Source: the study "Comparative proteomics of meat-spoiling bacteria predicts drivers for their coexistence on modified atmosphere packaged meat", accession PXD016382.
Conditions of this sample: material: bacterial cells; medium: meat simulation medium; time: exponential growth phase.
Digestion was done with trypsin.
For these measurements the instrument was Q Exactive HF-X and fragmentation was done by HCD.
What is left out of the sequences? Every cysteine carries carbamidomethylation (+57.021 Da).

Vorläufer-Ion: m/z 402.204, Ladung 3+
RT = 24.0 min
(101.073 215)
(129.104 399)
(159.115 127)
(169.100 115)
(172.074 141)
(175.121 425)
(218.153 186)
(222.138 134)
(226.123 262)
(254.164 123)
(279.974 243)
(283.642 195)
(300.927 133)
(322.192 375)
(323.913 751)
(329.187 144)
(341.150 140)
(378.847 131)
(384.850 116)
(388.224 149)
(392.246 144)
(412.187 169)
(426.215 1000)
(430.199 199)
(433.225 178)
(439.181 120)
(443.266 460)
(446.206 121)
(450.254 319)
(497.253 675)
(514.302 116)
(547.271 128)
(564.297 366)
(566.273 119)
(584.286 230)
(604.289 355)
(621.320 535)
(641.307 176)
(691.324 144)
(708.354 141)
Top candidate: RPGDASGNQFR (0.99)
Calculated mass: 1203.5745 Da
Explained intensity: 59%
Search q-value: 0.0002
Residues whose order the peaks leave open: R1-P2, G3-D4
Annotation:
(101.073 215) (Q immonium)
(129.104 399) (unknown)
(159.115 127) (unknown)
(169.100 115) (unknown)
(172.074 141) (int(GN))
(175.121 425) (y1)
(218.153 186) (unknown)
(222.138 134) (unknown)
(226.123 262) (unknown)
(254.164 123) (b2)
(279.974 243) (unknown)
(283.642 195) (b6-H2O^2)
(300.927 133) (unknown)
(322.192 375) (y2)
(323.913 751) (unknown)
(329.187 144) (unknown)
(341.150 140) (int(PGDA))
(378.847 131) (unknown)
(384.850 116) (unknown)
(388.224 149) (unknown)
(392.246 144) (unknown)
(412.187 169) (unknown)
(426.215 1000) (b4)
(430.199 199) (unknown)
(433.225 178) (y3-NH3)
(439.181 120) (unknown)
(443.266 460) (unknown)
(446.206 121) (unknown)
(450.254 319) (y3)
(497.253 675) (b5)
(514.302 116) (unknown)
(547.271 128) (y4-NH3)
(564.297 366) (y4)
(566.273 119) (b6-H2O)
(584.286 230) (b6)
(604.289 355) (y5-NH3)
(621.320 535) (y5)
(641.307 176) (b7)
(691.324 144) (y6-NH3)
(708.354 141) (y6)